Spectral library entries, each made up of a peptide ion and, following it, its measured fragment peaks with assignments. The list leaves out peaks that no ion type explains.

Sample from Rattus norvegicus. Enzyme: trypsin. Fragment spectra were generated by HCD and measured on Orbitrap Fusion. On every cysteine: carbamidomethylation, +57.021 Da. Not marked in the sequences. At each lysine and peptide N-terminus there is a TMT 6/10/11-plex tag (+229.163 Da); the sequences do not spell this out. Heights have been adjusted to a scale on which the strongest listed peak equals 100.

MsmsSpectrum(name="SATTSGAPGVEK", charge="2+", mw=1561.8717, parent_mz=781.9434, Mz=[155.082,230.170,254.150,289.207,317.203,360.245,376.277,388.240,461.293,489.288,505.319,562.341,590.336,604.388,649.376,659.356,661.411,677.368,706.394,716.379,734.389,740.449,758.462,772.941,777.431,805.427,829.501,886.521,959.502,973.548,1074.600,1187.608], RelativeIntensity=[6,100,8,9,27,15,41,28,6,32,18,7,13,5,6,7,10,14,5,8,44,5,80,8,25,30,7,9,6,5,6,6], label=["int PG","tag ion","int PGV","a1","b1","a2","y1","b2","a3","b3","y2","a4","b4","y3","a5","b5-H2O","y4","b5","a6","b6-H2O","b6","y5-H2O","y5","prec-H2O 2+","a7","b7","y6","y7","b9","y8","y9","b11"])
Confidence in the match: 0.99

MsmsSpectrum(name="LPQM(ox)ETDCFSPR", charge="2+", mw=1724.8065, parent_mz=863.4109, Mz=[120.081,158.092,175.119,230.170,255.145,272.172,315.259,342.177,343.255,359.204,395.138,506.273,540.371,568.367,651.405,666.303,781.330,831.413,882.377,993.411,996.523,1011.420,1094.457,1319.568], RelativeIntensity=[3,2,6,100,15,8,32,4,23,3,2,3,4,7,2,27,6,3,6,3,3,3,6,24], label=["immonium F","y1-NH3","y1","tag ion","y2-NH3","y2","a1","y3-NH3","b1","y3","int CFS","y4","a3","b3","b4-CH4SO","y5","y6","prec-CH4SO 2+","y7","y8-H2O","b7-CH4SO","y8","y9-CH4SO","y11-CH4SO"])
Confidence in the match: 0.99

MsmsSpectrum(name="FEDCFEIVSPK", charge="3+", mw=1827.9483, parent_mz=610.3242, Mz=[120.080,230.170,237.168,277.118,349.243,376.276,377.239,473.329,506.282,560.361,621.309,659.430,753.344,781.340,900.415,928.408,1029.457,1057.451,1142.541,1170.539], RelativeIntensity=[47,68,25,6,3,100,14,99,13,37,37,23,12,48,17,25,18,65,3,7], label=["immonium F","tag ion","y2 2+","int FE","a1","y1","b1","y2","b2","y3","b3","y4","a4","b4","a5","b5","a6","b6","a7","b7"])
Confidence in the match: 0.99

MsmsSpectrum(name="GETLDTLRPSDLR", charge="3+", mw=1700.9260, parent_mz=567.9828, Mz=[158.092,175.119,185.092,230.170,271.177,287.192,288.203,300.119,371.241,388.240,416.235,479.278,489.288,517.283,558.317,570.289,587.315,602.372,630.367,698.869,707.873,726.390,745.394,828.431,839.473,846.442,940.521,1055.545], RelativeIntensity=[8,38,2,20,12,2,100,4,2,3,6,10,3,14,7,2,17,3,6,4,51,4,29,3,2,8,2,3], label=["y1-NH3","y1","int PS","tag ion","y2-NH3","b1","y2","int PSD","int TLR","a2","b2","y8 2+","a3","b3","b8 2+","y5-NH3","y5","a4","b4","b11-H2O 2+","b11 2+","y6-NH3","b5","b6-H2O","y7-NH3","b6","y8-NH3","y9-NH3"])
Confidence in the match: 0.99

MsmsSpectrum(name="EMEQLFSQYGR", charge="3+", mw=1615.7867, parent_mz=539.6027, Mz=[120.081,136.076,158.092,175.119,207.113,215.114,216.098,230.170,232.140,235.108,331.218,359.213,378.178,379.161,395.204,462.259,490.254,505.252,506.236,523.262,591.301,592.283,593.267,610.294,619.296,719.360,730.332,739.352,747.354,757.362,832.444,860.438,870.446], RelativeIntensity=[80,11,12,19,4,8,16,36,11,4,9,44,15,3,22,10,53,4,12,18,24,3,4,91,100,30,3,9,96,73,9,19,14], label=["immonium F","immonium Y","y1-NH3","y1","int FS-CO","y2-NH3","int SQ","tag ion","y2","int FS","a1","b1","y3-NH3","int SQY","y3","a2","b2","y4-H2O","y4-NH3","y4","a3","y5-H2O","y5-NH3","y5","b3","a4","b4-NH3","y6-H2O","b4","y6","a5","b5","y7"])
Confidence in the match: 0.99

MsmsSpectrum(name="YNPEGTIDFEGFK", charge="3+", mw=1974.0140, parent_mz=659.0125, Mz=[120.081,136.075,187.144,197.128,201.123,212.103,215.139,227.102,229.118,230.170,235.107,263.103,330.167,365.239,376.276,393.234,479.282,507.276,523.344,580.366,691.399,705.377,709.408,733.371,790.393,856.475,863.444,873.430,891.440,971.502,1119.550], RelativeIntensity=[57,10,7,6,9,4,5,7,9,100,19,5,5,12,79,12,8,90,21,65,7,9,17,31,24,11,9,22,22,13,20], label=["immonium F","immonium Y","int TI-CO","int TI-H2O","int ID-CO","int NP","int TI","int PE","int ID","tag ion","int DF-CO","int DF","int TID","a1","y1","b1","a2","b2","y2","y3","y4-H2O","a4","y4","b4","b5","y5","a6","b6-H2O","b6","y6","b8"])
Confidence in the match: 0.99